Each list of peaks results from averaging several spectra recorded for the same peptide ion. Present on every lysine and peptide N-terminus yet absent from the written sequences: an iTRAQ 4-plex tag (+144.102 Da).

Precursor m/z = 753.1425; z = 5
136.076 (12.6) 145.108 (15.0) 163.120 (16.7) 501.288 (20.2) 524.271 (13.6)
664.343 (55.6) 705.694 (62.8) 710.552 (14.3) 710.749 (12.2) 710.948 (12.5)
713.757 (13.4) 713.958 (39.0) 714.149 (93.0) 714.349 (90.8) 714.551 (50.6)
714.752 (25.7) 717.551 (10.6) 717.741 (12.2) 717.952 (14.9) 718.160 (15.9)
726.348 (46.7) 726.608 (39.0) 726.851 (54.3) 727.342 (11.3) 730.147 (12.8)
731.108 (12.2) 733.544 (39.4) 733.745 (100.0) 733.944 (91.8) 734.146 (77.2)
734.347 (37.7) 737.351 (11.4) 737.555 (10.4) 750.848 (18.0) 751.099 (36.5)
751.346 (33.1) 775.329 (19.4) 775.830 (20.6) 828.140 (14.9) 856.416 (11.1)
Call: LYQDTRGS(ph)YGSDPEEEEYRQQLAAHS(ph)KR
How sure: 0.25
Next best: LYQDTRGS(ph)YGS(ph)DPEEEEYRQQLAAHSKR (0.10); LYQDT(ph)RGSYGSDPEEEEYRQQLAAHS(ph)KR (0.05); LYQDTRGSYGS(ph)DPEEEEYRQQLAAHS(ph)KR (0.05)
Peak assignments (top candidate): 136.076: imm Y, 145.108: tag ion, 524.271: b8-H3PO4++, 664.343: b4, 733.544: precursor-H3PO4^5, 733.745: precursor-H3PO4^5 13C, 733.944: precursor-H3PO4^5 13C2, 734.146: precursor-H3PO4^5 13C3, 734.347: y4-NH3, 751.346: y4, 775.329: b12-H2O++, 775.830: b12-NH3++

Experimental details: Organism(s): Mus musculus. Spectra were acquired by HCD fragmentation.